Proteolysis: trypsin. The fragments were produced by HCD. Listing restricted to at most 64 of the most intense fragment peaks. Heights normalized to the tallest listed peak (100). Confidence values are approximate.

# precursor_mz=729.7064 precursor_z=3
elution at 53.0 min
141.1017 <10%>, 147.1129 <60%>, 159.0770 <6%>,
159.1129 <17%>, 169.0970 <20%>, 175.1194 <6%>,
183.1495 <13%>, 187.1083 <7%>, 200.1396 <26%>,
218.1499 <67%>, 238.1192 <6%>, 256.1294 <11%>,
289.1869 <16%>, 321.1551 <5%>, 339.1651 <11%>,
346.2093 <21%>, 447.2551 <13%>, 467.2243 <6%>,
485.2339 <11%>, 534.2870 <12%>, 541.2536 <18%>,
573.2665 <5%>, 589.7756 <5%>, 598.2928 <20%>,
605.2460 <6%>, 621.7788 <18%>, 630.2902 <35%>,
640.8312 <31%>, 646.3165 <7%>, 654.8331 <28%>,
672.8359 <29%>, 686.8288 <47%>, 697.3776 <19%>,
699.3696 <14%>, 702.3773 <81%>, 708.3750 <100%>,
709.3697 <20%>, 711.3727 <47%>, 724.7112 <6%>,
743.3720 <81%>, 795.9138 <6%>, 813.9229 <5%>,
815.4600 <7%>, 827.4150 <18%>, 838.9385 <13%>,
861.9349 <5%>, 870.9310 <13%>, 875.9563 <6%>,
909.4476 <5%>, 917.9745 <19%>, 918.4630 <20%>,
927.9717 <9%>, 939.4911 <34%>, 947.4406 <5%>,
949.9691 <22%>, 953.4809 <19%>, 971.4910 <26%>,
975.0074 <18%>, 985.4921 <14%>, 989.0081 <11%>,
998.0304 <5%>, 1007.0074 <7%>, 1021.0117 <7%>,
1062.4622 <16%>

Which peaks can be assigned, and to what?
mz,ion
708.3750,precursor-CH4SO³⁺
743.3720,b13²⁺
702.3773,y8
218.1499,y2
147.1129,y1
686.8288,b12²⁺
630.2902,b11²⁺
200.1396,y2-H2O
949.9691,b18²⁺
346.2093,y4
169.0970,internal PA
541.2536,b4-CH4SO
621.7788,b11-NH3²⁺
827.4150,b15²⁺
289.1869,y3
985.4921,b19²⁺
447.2551,y5
870.9310,b16²⁺
534.2870,y6
256.1294,internal PAS
485.2339,internal PASTGA
141.1017,internal PA-CO
815.4600,y9
1021.0117,b20²⁺
238.1192,internal PAS-H2O
159.0770,internal AS
605.2460,b4
861.9349,b16-H2O²⁺
573.2665,b10²⁺

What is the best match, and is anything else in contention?
1) M(ox)WRDGRGAAQNIIPASTGAAK 0.98